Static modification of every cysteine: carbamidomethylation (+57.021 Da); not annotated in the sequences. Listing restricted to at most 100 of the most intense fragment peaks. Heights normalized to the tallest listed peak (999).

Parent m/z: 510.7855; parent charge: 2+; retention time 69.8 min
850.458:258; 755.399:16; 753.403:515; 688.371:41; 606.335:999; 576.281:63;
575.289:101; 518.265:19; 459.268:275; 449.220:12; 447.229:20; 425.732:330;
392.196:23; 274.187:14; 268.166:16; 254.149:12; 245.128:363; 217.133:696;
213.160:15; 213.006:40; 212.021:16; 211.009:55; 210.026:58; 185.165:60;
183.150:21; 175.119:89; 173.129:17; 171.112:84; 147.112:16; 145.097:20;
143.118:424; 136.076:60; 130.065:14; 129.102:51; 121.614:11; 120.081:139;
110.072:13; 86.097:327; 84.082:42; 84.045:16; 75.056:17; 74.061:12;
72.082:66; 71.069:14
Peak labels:
175.119,y1 +R
274.187,y2 +V
459.268,y4 +GQ
606.335,y5 +F
753.403,y6 +F
850.458,y7 +P
425.732,y7(2+)
171.112,b2 +GI
268.166,b3 +P
143.118,a2
217.133,internal-PF-CO
245.128,internal-PF
392.196,internal-PFF
449.220,internal-PFFG
72.082,immonium V
84.045,immonium Q-NH3
86.097,immonium L/I
120.081,immonium F
Peptide candidates:
#1 GIPFFGQVR (99%)
PTMs: none | Elemental formula: C49H73N13O11 | Theoretical neutral mass: 1019.5553 Da | Precursor error: +1.2 ppm | Explained intensity: 85% | Backbone bonds with an ion: 6 of 8 | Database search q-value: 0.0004 | Taxon: Homo sapiens | Observed mass: 1019.556 Da | Cleavage: one end was not made by the enzyme

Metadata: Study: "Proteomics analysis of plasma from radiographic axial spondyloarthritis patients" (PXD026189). Sample species: Homo sapiens. Sample details: material: depleted plasma; time: baseline; treatment: none (pre-treatment); clinical group: axial spondyloarthritis, responder. The digestion used trypsin. What were the spectra measured on? Q Exactive HF.